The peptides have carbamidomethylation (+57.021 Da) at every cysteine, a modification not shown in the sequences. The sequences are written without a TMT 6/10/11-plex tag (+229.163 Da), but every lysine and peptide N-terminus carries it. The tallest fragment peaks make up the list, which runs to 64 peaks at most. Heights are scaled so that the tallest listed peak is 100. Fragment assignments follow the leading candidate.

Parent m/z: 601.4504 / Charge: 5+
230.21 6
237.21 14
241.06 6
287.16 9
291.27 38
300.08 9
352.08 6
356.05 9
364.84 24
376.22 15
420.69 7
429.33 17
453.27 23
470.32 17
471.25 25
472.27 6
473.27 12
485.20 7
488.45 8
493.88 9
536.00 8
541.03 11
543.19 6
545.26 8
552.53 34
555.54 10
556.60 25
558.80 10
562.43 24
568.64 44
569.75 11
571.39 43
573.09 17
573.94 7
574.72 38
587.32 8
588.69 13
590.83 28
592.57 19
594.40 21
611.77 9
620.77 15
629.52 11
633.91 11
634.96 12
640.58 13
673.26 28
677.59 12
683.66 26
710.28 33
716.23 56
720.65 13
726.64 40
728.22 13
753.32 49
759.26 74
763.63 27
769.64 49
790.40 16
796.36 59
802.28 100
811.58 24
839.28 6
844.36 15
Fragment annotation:
y1 376.22
y2 473.27
y5(2+) 420.69
y16(3+) 759.26
y17(3+) 802.28
b1 287.16
b3 471.25
b5 728.22
b3-H2O 453.27
b3 isotope 472.27
Possible identities:
1) GPSQEEEDNHS[+79.9663]DEEDRAS[+79.9663]EPK, probability 75%
2) GPS[+79.9663]QEEEDNHSDEEDRAS[+79.9663]EPK, probability 20%
These differ only in where the modification sits.
Observed mass: 3002.216 Da

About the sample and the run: Origin (species): Homo sapiens. Experimental condition: strain: HEK293T; material: cells; extract: phosphopeptide enrichment (Fe-NTA); fraction: 1. For digestion, trypsin was used. Instrument: Orbitrap Fusion Lumos; fragmentation: CID. MS2 resolution: low (0.5 m/z tolerance).